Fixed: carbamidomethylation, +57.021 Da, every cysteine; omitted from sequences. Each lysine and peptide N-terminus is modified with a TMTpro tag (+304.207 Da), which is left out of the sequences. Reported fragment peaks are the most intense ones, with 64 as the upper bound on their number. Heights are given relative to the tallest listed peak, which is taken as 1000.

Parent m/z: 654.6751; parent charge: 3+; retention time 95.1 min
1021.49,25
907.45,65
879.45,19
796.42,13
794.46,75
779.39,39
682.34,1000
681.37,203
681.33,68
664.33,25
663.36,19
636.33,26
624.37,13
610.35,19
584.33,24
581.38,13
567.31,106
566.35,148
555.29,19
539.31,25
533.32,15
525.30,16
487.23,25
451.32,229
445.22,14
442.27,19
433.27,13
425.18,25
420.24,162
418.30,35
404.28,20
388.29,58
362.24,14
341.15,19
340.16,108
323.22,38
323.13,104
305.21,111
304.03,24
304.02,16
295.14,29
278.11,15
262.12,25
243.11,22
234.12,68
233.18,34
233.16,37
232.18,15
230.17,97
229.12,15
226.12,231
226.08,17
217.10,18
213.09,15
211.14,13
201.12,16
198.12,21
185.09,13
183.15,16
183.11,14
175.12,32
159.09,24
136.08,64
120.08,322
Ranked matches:
1) DFDPQNFLDDK	firm, 99%
Elemental formula: C76[13C]14H134N16[15N]4O28
Intensity explained: 75%
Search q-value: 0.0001
Measured neutral mass: 1961.003 Da
Order not shown by the fragments: none
Peak annotations:
| m/z | ion |
|---|---|
| 451.32 | y1 |
| 566.35 | y2 |
| 681.37 | y3 |
| 794.46 | y4 |
| 420.24 | b1 |
| 567.31 | b2 |
| 682.34 | b3 |
| 779.39 | b4 |
| 907.45 | b5 |
| 1021.49 | b6 |
| 663.36 | y3-18 |
| 664.33 | b3-18 |
| 539.31 | a2 |
| 879.45 | a5 |
| 185.09 | int. DP-28 |
| 198.12 | int. PQ-28 |
| 201.12 | int. LD-28 |
| 213.09 | int. DP |
| 226.12 | int. PQ |
| 229.12 | int. LD |
| 234.12 | int. NF-28 |
| 243.11 | int. QN |
| 262.12 | int. NF |
| 340.16 | int. PQN |
| 341.15 | int. DPQ |
| 487.23 | int. PQNF |
| 120.08 | F immonium |
| 305.21 | intact tag |

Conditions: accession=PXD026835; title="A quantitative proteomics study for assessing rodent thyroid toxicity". Derived from Rattus norvegicus. Experimental condition: strain: Wistar (RjHan:WI), male; material: liver; fraction: 2. Digestion of the proteins employed trypsin. Fragmentation by HCD; spectra measured on Q Exactive HF.